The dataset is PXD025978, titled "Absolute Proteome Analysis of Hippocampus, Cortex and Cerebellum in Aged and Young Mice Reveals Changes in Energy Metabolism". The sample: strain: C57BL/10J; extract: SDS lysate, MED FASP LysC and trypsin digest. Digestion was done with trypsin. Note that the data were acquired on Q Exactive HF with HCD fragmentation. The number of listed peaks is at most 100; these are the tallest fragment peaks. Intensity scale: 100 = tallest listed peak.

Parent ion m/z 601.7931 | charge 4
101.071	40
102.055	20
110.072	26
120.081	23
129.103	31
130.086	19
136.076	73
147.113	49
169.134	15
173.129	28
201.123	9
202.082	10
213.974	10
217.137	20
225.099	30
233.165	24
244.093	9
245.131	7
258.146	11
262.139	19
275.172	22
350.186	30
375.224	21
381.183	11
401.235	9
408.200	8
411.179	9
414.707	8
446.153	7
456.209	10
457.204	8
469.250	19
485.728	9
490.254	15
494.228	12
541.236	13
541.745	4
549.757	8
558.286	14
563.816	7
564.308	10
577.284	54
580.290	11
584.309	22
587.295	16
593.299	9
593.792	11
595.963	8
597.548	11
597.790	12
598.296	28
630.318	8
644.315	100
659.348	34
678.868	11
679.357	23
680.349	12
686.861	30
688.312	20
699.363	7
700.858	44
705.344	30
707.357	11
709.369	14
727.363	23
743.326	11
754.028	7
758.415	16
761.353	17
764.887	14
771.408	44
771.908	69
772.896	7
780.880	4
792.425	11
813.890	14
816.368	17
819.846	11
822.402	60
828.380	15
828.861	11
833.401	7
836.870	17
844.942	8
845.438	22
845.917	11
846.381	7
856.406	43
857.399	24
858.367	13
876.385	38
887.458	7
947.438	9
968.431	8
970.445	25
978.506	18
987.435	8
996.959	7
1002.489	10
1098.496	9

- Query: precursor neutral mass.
  M = (m/z − 1.00728) × 4 = 2403.143 Da.

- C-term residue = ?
  Lysine, K.

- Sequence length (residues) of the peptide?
  21 residues in total.

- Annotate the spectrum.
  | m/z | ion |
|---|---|
| 644.315 | b(12)++ |
| 136.076 | Imm-Y |
| 822.402 | b(15)++ |
| 147.113 | y(1) |
| 700.858 | b(13)++ |
| 101.071 | Imm-Q |
| 876.385 | y(7) |
| 129.103 | y(1)-H2O |
| 598.296 | y(5) |
| 110.072 | Imm-H |
| 275.172 | y(2) |
| 102.055 | Imm-E |
| 469.250 | y(4) |
| 130.086 | y(1)-NH3 |
| 761.353 | y(6) |
| 587.295 | b(11)++ |
| 764.887 | b(14)++ |
| 813.890 | b(15)-NH3++ |
| 858.367 | y(7)-H2O |
| 580.290 | y(5)-H2O |
| 258.146 | y(2)-NH3 |
| 381.183 | y(6)++ |
| 754.028 | y(19)+++ |
| 996.959 | b(18)++ |

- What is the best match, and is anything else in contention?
  GSCSRAVNREINLQDYEGHQK
How sure: near certain
Close rivals: none in contention
Likely interfering peptide: IMRYYENQQSDLDK, charge 3, m/z 601.62; its peaks: b(2) 245.131, y(2) 262.139, y(3) 375.224, b(3) 401.235, y(4) 490.254, y(5) 577.284, y(6) 705.344, b(5) 727.363, y(7) 833.401, b(6) 856.406, y(8) 947.438, b(7) 970.445